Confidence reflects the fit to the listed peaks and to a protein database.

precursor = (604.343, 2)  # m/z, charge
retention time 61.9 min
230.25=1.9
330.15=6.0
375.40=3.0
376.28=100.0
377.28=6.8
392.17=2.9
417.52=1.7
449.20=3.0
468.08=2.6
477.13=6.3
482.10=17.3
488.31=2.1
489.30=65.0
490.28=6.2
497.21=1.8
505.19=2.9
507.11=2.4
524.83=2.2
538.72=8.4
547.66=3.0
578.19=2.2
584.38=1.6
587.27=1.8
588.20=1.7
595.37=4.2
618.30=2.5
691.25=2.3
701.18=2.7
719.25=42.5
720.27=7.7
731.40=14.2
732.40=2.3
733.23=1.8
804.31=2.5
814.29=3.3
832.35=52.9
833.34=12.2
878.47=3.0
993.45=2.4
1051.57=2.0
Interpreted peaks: 330.15: b3, 376.28: y1, 377.28: y1 isotope, 449.20: a4, 477.13: b4, 489.30: y2, 490.28: y2 isotope, 578.19: a5, 584.38: y3-H2O, 595.37: prec-H2O 2+, 691.25: a6, 701.18: b6-H2O, 719.25: b6, 720.27: b6 isotope, 731.40: y4, 732.40: y4 isotope, 804.31: a7, 814.29: b7-H2O, 832.35: b7, 833.34: b7 isotope, 878.47: y5, 993.45: y6
Candidates:
  DVDFELIK[TMT6plex], 0.98
Modified residues: a TMT 6/10/11-plex tag on K8; Bonds covered: 5 of 7; Protein's organism: Homo sapiens; Neutral mass: 1206.671 Da; Order not shown by the fragments: D1-V2, E5-L6

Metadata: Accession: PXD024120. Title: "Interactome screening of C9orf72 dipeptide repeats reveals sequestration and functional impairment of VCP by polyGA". Species of origin: Homo sapiens. Conditions of this sample: strain: HEK293T; material: cells; extract: streptavidin pull-down of biotinylated proteins; mixed conditions: BioID2 alone, BioID2-polyGP, -polyGA, -polyPA, -polyGR, -polyPR, pools. Protease for the digest: trypsin. MS/MS on Orbitrap Fusion Lumos, fragmentation by CID. Fragment masses are of low resolution, good to about 0.5 m/z.